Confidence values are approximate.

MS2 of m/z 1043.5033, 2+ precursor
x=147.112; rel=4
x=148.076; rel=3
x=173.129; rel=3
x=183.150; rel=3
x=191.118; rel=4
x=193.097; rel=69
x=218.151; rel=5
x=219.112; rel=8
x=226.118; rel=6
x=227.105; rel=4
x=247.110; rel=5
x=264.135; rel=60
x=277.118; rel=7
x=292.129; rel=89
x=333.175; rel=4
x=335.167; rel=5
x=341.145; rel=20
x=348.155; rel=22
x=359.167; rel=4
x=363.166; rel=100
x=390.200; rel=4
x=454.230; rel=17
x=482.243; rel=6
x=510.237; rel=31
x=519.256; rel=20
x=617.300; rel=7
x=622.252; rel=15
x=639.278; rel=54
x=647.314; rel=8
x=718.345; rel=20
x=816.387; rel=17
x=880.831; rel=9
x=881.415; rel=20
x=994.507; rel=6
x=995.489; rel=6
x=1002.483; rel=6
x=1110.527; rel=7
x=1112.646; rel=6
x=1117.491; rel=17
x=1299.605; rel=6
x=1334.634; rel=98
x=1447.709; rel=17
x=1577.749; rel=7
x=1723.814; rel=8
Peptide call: (+57.02)-YAAFEIPQDIYAQWDAK
Confidence in the match: 75%
Peak labels:
x=147.112; rel=4; ion=y1
x=148.076; rel=3; ion=?
x=173.129; rel=3; ion=?
x=183.150; rel=3; ion=?
x=191.118; rel=4; ion=int(AF-CO)
x=193.097; rel=69; ion=a1
x=218.151; rel=5; ion=y2
x=219.112; rel=8; ion=int(AF)
x=226.118; rel=6; ion=int(PQ)
x=227.105; rel=4; ion=?
x=247.110; rel=5; ion=?
x=264.135; rel=60; ion=a2
x=277.118; rel=7; ion=int(FE)
x=292.129; rel=89; ion=b2
x=333.175; rel=4; ion=y3
x=335.167; rel=5; ion=a3
x=341.145; rel=20; ion=int(PQD)
x=348.155; rel=22; ion=int(AFE)
x=359.167; rel=4; ion=?
x=363.166; rel=100; ion=b3
x=390.200; rel=4; ion=int(FEI)
x=454.230; rel=17; ion=int(IPQD)
x=482.243; rel=6; ion=a4
x=510.237; rel=31; ion=b4
x=519.256; rel=20; ion=y4
x=617.300; rel=7; ion=?
x=622.252; rel=15; ion=?
x=639.278; rel=54; ion=b5
x=647.314; rel=8; ion=y5
x=718.345; rel=20; ion=y6
x=816.387; rel=17; ion=?
x=880.831; rel=9; ion=?
x=881.415; rel=20; ion=y7
x=994.507; rel=6; ion=y8
x=995.489; rel=6; ion=?
x=1002.483; rel=6; ion=?
x=1110.527; rel=7; ion=?
x=1112.646; rel=6; ion=?
x=1117.491; rel=17; ion=?
x=1299.605; rel=6; ion=?
x=1334.634; rel=98; ion=y11
x=1447.709; rel=17; ion=y12
x=1577.749; rel=7; ion=?
x=1723.814; rel=8; ion=y14

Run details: The proteins were cleaved with trypsin. Mass spectrometer Q Exactive HF, fragmentation HCD.